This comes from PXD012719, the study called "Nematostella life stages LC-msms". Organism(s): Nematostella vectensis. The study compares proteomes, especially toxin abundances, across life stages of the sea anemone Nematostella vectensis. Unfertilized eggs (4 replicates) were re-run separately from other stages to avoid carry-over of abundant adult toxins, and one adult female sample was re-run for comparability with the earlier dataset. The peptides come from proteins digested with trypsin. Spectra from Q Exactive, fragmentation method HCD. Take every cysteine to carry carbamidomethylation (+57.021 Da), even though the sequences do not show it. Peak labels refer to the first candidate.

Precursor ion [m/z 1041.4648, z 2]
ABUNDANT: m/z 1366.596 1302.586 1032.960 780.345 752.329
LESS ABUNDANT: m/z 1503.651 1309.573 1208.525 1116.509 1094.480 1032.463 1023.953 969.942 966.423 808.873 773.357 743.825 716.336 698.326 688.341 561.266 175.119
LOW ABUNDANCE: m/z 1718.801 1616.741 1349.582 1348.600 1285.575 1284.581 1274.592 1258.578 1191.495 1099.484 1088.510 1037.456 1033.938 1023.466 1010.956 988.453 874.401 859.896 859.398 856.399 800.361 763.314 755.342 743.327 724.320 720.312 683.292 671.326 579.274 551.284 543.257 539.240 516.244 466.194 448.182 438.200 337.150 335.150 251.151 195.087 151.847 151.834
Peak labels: 175.12 [y1], 195.09 [HG internal], 251.15 [LH internal], 335.15 [y2], 438.20 [a5], 448.18 [b5-18], 466.19 [b5], 539.24 [y4], 551.28 [a6], 561.27 [b6-18], 579.27 [b6], 683.29 [y6], 688.34 [a7], 698.33 [b7-18], 716.34 [b7], 720.31 [b15-17(2+)], 743.33 [y14-18(2+)], 743.83 [y14-17(2+)], 752.33 [y14(2+)], 755.34 [b8-18], 763.31 [y7-17], 773.36 [b8], 780.35 [y7], 800.36 [y15-17(2+)], 808.87 [y15(2+)], 856.40 [b9-18], 859.40 [y16(2+)], 874.40 [b9], 966.42 [y8], 988.45 [b10], 1032.46 [parent-18(2+)], 1032.96 [parent-17(2+)], 1037.46 [y9], 1088.51 [a12], 1094.48 [y10], 1099.48 [b12-17], 1116.51 [b12], 1191.50 [y11-17], 1208.53 [y11], 1274.59 [a13], 1284.58 [b13-18], 1285.58 [b13-18+i], 1302.59 [b13], 1309.57 [y12], 1349.58 [y13-17], 1366.60 [y13], 1503.65 [y14], 1616.74 [y15]
Shortlist:
- GSGYTLHGTNGAWPGSGFCR (confidence 99%)
Modified residues: only the fixed ones | Monoisotopic mass: 2080.9174 Da | Mass error: -1.1 ppm | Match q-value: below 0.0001 | From protein: 3-keto-disaccharide hydrolase domain-containing protein (NEMVEDRAFT_v1g246689, A7SQ30) | Organism: Nematostella vectensis | Measured neutral mass: 2080.915 Da | Residues whose order the peaks leave open: G1-Y4, G15-S16, G17-F18